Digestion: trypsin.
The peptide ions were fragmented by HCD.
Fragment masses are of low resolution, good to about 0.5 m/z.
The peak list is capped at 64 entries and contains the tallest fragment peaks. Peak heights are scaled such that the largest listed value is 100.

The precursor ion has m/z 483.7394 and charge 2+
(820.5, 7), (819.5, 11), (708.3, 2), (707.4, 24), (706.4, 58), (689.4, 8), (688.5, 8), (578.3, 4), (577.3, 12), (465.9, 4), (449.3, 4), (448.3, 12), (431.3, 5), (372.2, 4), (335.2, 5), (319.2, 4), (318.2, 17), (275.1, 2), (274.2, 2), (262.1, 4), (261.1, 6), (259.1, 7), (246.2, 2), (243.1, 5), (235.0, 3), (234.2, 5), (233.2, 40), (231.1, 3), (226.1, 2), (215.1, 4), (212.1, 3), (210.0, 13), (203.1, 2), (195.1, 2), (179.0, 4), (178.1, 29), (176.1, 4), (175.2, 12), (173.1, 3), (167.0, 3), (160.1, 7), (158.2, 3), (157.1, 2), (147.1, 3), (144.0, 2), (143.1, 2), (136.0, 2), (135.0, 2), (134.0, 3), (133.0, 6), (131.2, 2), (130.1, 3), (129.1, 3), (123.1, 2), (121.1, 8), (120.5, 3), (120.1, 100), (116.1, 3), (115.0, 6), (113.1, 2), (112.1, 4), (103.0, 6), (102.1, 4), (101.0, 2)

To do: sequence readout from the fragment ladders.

The precursor ion (m/z 483.7394, charge 2+) has a neutral mass of 965.464 Da.

With water plus a proton (19.018) as the starting point, the y ladder from the C-terminus reads:
y1 175.2: +156.2 = R
y2 335.2: +160.0 = C(+57.02)
y3 448.3: +113.1 = L/I
y4 577.3: +129.0 = E
y5 706.4: +129.1 = E
y6 819.5: +113.1 = L/I
What is left from the last y ion to MH+: 147.0 = F

With a calculated mass of 965.464 Da, FLEEIC[Carbamidomethyl]R is the matched peptide. The ladders do not distinguish L from I.

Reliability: 99%
Marked peaks: 157.1 (y1-H2O) | 158.2 (y1-NH3) | 175.2 (y1) | 233.2 (a2) | 243.1 (b2-H2O) | 261.1 (b2) | 318.2 (y2-NH3) | 335.2 (y2) | 372.2 (b3-H2O) | 431.3 (y3-NH3) | 448.3 (y3) | 449.3 (y3+i) | 577.3 (y4) | 578.3 (y4+i) | 706.4 (y5) | 707.4 (y5+i) | 819.5 (y6) | 820.5 (y6+i)